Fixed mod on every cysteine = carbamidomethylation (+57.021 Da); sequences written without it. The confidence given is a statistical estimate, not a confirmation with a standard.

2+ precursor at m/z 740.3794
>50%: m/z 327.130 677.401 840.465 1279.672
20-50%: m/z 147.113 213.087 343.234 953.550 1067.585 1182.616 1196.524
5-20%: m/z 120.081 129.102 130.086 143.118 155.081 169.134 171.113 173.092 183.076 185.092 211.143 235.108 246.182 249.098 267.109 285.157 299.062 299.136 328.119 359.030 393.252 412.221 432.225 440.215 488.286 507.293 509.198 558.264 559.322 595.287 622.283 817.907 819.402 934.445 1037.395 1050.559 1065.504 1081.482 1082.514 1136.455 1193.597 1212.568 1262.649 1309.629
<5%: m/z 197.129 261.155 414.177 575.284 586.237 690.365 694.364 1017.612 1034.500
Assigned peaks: y7 840.465 | y6 677.401 | y11 1279.672 | PDN internal 327.130 | y10 1182.616 | y9 1067.585 | PD internal 213.087 | y8 953.550 | y1 147.113 | GL internal 171.113 | PDNL internal 440.215 | GL-CO internal 143.118 | immonium F 120.081 | y7-NH3 2+ 412.221 | a2 173.092 | b6-H2O 622.283 | y2 246.182 | y4 507.293 | y11-NH3 1262.649 | y3 393.252 | y1-H2O 129.102 | PD-CO internal 185.092 | y1-NH3 130.086 | b5-H2O 509.198 | GLNF internal 432.225 | b2-H2O 183.076 | GLN internal 285.157 | y9-NH3 1050.559
Candidate: EAPDNLYGLNFVK, probability 0.99
Explained intensity: 68%; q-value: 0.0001; Order not fixed by the main ion series: E1-A2, G8-L9

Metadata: The study's record names Spodoptera frugiperda and Trichoplusia ni. The sample: strain: High Five; material: cells; extract: tryptic peptides, high pH reversed-phase prefractionated; method: MaxQuant Andromeda peak list, HCD FTMS. Digestion of the proteins employed trypsin. Fragments with a clear isotope pattern were recalculated as singly charged ions.